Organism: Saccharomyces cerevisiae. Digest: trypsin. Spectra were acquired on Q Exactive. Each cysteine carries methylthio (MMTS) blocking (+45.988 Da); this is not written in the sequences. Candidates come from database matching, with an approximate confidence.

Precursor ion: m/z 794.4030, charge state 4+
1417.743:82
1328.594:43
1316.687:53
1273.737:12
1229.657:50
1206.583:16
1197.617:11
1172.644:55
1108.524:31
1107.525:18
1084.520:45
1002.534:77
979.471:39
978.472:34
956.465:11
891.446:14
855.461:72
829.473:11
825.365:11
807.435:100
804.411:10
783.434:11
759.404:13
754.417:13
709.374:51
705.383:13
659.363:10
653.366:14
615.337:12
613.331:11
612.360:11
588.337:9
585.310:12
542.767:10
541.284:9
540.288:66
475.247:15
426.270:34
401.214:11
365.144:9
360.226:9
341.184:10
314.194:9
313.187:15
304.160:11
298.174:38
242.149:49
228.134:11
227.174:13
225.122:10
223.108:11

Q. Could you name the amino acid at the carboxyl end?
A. Residue: arginine (R).

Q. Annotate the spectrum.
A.
ion	m/z
y2	304.160
y4	540.288
y5	653.366
y6	754.417
y7	855.461
y8	1002.534
y10	1172.644
y11	1229.657
y11 2+	615.337
y12	1316.687
y13	1417.743
y13 2+	709.374
y15 2+	807.435
b2	242.149
b5	612.360
b8	956.465
b9	1084.520
b9 2+	542.767
b10	1197.617
b2-NH3	225.122
b5-NH3 2+	298.174
internal-IN	228.134
internal-NSY	365.144

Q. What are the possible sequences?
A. LQKLENDDQINSYPVTSGGLFTTIHVER
Assignment confidence: highly likely, 90%

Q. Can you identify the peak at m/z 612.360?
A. Peak m/z 612.360 -> b5: the first 5 residues (LQKLE), charge 1+.

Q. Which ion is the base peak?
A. m/z 807.435 is y15 2+: the last 15 residues (PVTSGGLFTTIHVER), charge 2+.

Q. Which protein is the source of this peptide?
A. Uncharacterized protein YGR266W (YGR266W, P53326), residues 637 to 664.